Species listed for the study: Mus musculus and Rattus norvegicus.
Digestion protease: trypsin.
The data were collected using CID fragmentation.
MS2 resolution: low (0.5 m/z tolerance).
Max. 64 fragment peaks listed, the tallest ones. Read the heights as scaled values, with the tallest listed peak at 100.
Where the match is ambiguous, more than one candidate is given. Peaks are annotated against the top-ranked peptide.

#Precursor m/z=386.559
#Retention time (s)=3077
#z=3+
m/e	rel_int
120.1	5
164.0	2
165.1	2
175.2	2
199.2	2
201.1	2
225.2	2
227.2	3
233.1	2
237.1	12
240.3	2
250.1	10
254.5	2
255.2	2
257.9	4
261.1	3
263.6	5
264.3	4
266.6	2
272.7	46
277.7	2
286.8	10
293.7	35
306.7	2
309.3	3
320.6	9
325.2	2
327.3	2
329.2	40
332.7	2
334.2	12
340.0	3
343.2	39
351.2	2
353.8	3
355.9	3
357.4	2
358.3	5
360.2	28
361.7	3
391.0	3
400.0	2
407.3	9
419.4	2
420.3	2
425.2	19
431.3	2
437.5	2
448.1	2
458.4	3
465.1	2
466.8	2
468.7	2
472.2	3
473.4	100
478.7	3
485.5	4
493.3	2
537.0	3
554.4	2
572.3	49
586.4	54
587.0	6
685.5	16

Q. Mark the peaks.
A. y3 +NVK at 360.2; y4 +I at 473.4; y4^2 at 237.1; y5 +L at 586.4; y5^2 at 293.7; b4 at 425.2; b5 +F at 572.3; b5^2 at 286.8; b6 +L at 685.5; b6^2 at 343.2; b6-H2O^2 at 334.2; imm. F at 120.1

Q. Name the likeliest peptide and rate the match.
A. {"SHSIFLINVK": 0.85, "KGTEGVLGLQR": 0.10}

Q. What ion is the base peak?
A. Identity of m/z 473.4: y4 - the last 4 residues (INVK), charge 1+.

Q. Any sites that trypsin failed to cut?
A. Count: 0.

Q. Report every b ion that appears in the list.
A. b4, b5 and b6.